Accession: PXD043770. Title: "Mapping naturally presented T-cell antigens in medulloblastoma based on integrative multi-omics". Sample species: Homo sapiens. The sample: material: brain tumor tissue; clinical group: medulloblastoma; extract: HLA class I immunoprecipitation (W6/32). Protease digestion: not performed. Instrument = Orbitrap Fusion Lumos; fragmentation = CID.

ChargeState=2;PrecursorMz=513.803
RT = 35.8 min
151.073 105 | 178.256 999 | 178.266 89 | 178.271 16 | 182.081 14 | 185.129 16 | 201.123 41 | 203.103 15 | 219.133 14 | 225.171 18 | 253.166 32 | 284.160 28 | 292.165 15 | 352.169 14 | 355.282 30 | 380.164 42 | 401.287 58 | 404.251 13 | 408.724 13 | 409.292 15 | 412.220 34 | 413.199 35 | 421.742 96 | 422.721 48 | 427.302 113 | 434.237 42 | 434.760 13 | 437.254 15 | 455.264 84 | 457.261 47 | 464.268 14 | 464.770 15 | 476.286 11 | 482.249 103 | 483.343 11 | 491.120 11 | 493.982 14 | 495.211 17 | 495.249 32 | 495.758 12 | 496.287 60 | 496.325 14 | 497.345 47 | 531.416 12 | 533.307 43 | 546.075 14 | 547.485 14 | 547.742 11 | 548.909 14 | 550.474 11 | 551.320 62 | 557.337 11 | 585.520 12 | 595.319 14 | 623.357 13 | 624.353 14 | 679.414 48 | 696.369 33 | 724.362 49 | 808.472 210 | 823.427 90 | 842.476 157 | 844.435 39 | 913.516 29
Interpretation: IAYKFGKTV, probability 0.99
Modified residues: none; Molecular formula: C50H79N11O12; Theoretical neutral mass: 1025.5910 Da; Matched intensity: 27%; Bonds covered: 7 of 8; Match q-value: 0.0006; Taxon: Homo sapiens; Measured neutral mass: 1025.591 Da; Order taken from the database: G6-K7
Ion assignments:
b(7) 808.472
y(7) 842.476
y(7)^2+ 421.742
b(8)^2+ 455.264
y(5) 551.320
y(6) 679.414
y(8)^2+ 457.261
y(5)-18 533.307
int(FGKT) 434.237
y(2)-18 201.123
y(8) 913.516
b(2) 185.129
y(2) 219.133
b(5) 623.357
y(4) 404.251
b(4) 476.286